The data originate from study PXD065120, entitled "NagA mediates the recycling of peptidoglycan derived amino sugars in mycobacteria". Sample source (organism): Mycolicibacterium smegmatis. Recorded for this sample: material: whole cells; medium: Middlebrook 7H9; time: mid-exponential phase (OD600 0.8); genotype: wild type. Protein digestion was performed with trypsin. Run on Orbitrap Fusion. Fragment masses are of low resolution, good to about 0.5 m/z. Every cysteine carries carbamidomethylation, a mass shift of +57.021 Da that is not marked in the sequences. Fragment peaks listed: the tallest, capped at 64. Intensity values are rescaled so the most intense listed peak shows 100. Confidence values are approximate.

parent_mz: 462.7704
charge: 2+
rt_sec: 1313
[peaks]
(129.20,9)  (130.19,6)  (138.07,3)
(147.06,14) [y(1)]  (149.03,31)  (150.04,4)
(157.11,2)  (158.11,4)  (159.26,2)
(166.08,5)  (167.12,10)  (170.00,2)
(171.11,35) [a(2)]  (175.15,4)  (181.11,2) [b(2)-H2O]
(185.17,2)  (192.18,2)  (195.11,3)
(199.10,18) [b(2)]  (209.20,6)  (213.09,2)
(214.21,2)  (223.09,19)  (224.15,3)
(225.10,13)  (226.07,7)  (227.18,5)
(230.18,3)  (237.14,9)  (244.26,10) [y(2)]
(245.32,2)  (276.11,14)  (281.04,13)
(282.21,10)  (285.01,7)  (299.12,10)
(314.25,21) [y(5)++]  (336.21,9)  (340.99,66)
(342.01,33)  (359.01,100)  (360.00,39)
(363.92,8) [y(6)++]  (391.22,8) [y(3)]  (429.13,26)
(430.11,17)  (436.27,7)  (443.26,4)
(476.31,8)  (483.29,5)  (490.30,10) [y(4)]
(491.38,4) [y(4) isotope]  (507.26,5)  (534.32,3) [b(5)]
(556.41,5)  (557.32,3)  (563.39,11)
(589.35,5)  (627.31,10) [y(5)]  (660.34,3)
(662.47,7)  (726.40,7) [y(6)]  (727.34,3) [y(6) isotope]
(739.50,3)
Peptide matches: {"VVVHVM(ox)PK": "secure"}
Modified residues: oxidation on M6 | Formula: C42H73N11O10S | Theoretical neutral mass: 923.5263 Da | Mass error: -0.0 ppm | Bonds covered: 6 of 7 | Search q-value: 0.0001 | Source protein: Phosphoribosylformylglycinamidine synthase subunit PurS (purS, A0R4H2) | Protein positions: 7-14 | Protein's organism: Mycolicibacterium smegmatis | Measured neutral mass: 923.526 Da | Residues the ladder does not order: none